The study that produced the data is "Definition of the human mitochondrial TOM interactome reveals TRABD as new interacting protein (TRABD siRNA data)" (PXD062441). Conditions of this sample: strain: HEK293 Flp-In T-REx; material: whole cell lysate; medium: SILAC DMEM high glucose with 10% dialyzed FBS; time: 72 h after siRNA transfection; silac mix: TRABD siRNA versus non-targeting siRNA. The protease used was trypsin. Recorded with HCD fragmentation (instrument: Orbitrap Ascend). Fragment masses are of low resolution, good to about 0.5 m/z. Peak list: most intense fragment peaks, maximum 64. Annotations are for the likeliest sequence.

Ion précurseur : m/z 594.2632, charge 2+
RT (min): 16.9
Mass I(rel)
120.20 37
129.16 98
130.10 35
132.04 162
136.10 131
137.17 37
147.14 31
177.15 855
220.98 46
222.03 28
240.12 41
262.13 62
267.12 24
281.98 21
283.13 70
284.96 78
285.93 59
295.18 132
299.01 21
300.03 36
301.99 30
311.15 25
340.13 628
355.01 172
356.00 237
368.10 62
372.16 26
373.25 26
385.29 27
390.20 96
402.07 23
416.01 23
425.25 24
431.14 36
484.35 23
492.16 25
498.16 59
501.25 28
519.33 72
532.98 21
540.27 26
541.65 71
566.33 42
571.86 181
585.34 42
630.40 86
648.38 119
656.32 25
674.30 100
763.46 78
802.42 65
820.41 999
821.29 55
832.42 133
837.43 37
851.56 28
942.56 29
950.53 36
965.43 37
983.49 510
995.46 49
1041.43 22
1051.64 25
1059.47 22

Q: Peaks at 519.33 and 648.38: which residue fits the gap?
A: Gap 129.05: glutamate (E), residue mass 129.04.

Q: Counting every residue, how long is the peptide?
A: Its length is 9 residues.

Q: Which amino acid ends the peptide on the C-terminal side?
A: Lysine, K.

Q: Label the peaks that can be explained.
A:
120.20 → imm. F
129.16 → y1-H2O+
136.10 → imm. Y
147.14 → y1+
177.15 → a1+
262.13 → y2+
340.13 → a2+
390.20 → y3+
425.25 → b3+
501.25 → y4-H2O+
519.33 → y4+
540.27 → b4+
585.34 → parent-H2O++
630.40 → y5-H2O+
648.38 → y5+
763.46 → y6+
802.42 → y7-H2O+
820.41 → y7+
821.29 → y7+ M+1
965.43 → y8-H2O+
983.49 → y8+
1041.43 → b8+

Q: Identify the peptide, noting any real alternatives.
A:
  (cam)-FYGDEEKDK: 85%

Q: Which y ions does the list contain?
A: y1, y2, y3, y4, y5, y6, y7 and y8.

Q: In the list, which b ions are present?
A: b3, b4 and b8.

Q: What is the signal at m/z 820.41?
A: Identity of m/z 820.41: y7+ - the last 7 residues (GDEEKDK), charge 1+.

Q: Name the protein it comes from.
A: Calreticulin (CALR, P27797), residues 56 to 64.